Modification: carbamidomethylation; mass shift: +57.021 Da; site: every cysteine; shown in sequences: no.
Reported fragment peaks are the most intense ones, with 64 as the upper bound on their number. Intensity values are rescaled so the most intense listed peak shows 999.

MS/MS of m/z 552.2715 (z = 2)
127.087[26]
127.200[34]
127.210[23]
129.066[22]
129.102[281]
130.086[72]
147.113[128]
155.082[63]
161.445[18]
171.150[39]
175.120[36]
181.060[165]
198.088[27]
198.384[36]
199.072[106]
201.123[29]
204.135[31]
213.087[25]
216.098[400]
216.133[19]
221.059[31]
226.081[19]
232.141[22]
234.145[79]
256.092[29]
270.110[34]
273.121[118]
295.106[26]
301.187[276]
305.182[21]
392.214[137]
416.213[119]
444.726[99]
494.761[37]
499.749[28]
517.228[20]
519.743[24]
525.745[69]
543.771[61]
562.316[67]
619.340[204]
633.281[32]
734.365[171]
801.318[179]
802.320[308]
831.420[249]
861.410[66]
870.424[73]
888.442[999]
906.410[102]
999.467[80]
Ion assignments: 147.113 = y1, 234.145 = y2, 305.182 = y3, 392.214 = y4, 562.316 = y6, 619.340 = y7, 734.365 = y8, 831.420 = y9, 416.213 = y9^2+, 888.442 = y10, 444.726 = y10^2+, 216.098 = b2, 273.121 = b3, 129.102 = y1-H2O, 130.086 = y1-NH3, 216.133 = y2-H2O, 870.424 = y10-H2O, 999.467 = y11-NH3, 499.749 = y11-H2O^2+, 198.088 = b2-H2O, 199.072 = b2-NH3, 256.092 = b3-NH3, 127.087 = int(GP-CO), 155.082 = int(GP), 201.123 = int(LS), 213.087 = int(PD), 270.110 = int(GPD)
Likeliest peptide: SQGPDGGLSASK
Probability: 99%
PTMs: none | Explained intensity: 69% | Bond coverage: 9 of 11 | From protein: Nicotinate phosphoribosyltransferase (AWC38_SpisGene8626, A0A2B4SCW9) | Protein positions: 174-185 | Organism: Stylophora pistillata | Precursor neutral mass: 1102.528 Da | Order not shown by the fragments: S1-Q2, G7-L8

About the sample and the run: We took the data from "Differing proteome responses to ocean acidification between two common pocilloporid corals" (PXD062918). The biological source of the sample is Stylophora pistillata. Recorded for this sample: material: whole body tissue; treatment: seawater pCO2 ~480 ppm (control); time: 62 days; medium: seawater at 28 C; method: Q Exactive HF, label-free. The digestion used trypsin. The fragments were produced by HCD.